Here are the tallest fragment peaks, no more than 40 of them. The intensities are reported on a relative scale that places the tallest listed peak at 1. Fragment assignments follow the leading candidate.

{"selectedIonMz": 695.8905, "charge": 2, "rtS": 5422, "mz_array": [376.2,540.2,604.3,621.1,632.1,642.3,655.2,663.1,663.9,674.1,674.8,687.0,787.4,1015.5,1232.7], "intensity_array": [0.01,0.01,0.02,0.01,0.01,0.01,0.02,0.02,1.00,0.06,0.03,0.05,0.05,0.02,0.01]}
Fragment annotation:
  376.2 y1
  604.3 b3
  687.0 precursor-H2O^2+
  787.4 y5
  1015.5 b7
Candidate: [+229.1629]-M[+15.9949]NLPQGEK[+229.1629], about even, 60%

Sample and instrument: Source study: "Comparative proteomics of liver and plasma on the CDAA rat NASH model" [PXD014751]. Derived from Rattus norvegicus. Recorded for this sample: strain: Han Wistar (RjHan:WI); time: 12 weeks on diet; diet: CDAA and CSAA animals mixed in one TMT plex. Proteins were digested with trypsin. The mass spectrometer used was Orbitrap Fusion Lumos, with CID as the fragmentation method. Expect fragment mass errors of up to 0.5 m/z.